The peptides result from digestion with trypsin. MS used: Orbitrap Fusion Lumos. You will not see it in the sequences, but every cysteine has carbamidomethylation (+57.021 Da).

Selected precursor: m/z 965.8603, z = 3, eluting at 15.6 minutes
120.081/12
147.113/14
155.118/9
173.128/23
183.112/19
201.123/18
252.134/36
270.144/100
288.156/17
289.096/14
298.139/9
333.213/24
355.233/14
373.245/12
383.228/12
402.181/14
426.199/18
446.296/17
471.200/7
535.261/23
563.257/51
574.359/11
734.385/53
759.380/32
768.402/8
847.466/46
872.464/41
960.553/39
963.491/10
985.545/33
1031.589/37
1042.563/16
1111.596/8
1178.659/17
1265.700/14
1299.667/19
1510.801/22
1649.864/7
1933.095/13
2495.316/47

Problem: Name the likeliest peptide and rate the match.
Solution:
  LSSLPAEQHPVLLGSTSFALLCQLSVK, 99%

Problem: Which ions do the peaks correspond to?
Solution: 120.081 -> immonium F; 147.113 -> y(1); 173.128 -> a(2); 183.112 -> b(2)-H2O; 201.123 -> b(2); 270.144 -> b(3)-H2O; 288.156 -> b(3); 289.096 -> int. CQ; 298.139 -> int. PAE; 333.213 -> y(3); 383.228 -> b(4)-H2O; 402.181 -> int. LCQ; 426.199 -> int. PAEQ; 446.296 -> y(4); 563.257 -> int. PAEQH; 574.359 -> y(5); 734.385 -> y(6); 847.466 -> y(7); 960.553 -> y(8); 963.491 -> b(9); 1031.589 -> y(9); 1178.659 -> y(10); 1265.700 -> y(11); 1510.801 -> y(14); 1933.095 -> y(18); 2495.316 -> y(23)